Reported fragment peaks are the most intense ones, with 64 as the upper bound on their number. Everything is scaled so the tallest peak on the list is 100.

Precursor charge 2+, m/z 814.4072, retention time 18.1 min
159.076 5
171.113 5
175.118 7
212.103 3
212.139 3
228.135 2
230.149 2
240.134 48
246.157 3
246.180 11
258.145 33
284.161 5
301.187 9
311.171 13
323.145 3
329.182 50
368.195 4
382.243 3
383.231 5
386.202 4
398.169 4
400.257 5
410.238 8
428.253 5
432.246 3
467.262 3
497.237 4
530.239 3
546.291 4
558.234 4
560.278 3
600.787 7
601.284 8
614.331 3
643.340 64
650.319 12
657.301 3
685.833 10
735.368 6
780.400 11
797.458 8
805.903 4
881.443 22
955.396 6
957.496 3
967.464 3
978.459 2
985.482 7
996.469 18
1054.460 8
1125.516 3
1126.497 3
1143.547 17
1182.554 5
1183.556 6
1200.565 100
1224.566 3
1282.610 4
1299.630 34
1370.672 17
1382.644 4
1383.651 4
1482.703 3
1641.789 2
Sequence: GTVAVGFDTHPNGEVK - 99%
Mods: none
Formula: C71H110N20O24
Calculated mass: 1626.8002 Da
Precursor error: -0.2 ppm
Bond coverage: 12 of 15
Neutral mass: 1626.800 Da
Fragment matches: 159.08 b2+; 171.11 internal VA; 212.10 internal PN; 228.14 internal AVG; 230.15 a3+; 240.13 b3-H2O+; 246.18 y2+; 258.15 b3+; 301.19 a4+; 311.17 b4-H2O+; 329.18 b4+; 398.17 internal PNGE; 400.26 a5+; 410.24 b5-H2O+; 428.25 b5+; 432.25 y4+; 467.26 b6-H2O+; 497.24 internal PNGEV; 546.29 y5+; 600.79 y11++; 601.28 y11++ M+1; 614.33 b7-H2O+; 643.34 y6+; 650.32 y12++; 685.83 y13++; 735.37 y14++; 780.40 y7+; 805.90 parent-NH3++; 881.44 y8+; 967.46 b10-H2O+; 978.46 y9-H2O+; 985.48 b10+; 996.47 y9+; 1125.52 y10-H2O+; 1126.50 y10-NH3+; 1143.55 y10+; 1182.55 y11-H2O+; 1183.56 y11-NH3+; 1200.57 y11+; 1282.61 y12-NH3+; 1299.63 y12+; 1370.67 y13+; 1382.64 b14+; 1383.65 b14+ M+1

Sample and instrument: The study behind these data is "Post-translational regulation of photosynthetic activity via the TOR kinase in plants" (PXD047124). The sample comes from Nicotiana benthamiana. Recorded for this sample: material: leaf; treatment: biotin labelling; extract: streptavidin enrichment of biotinylated proteins. Protease: trypsin. Instrument = Q Exactive; fragmentation = HCD.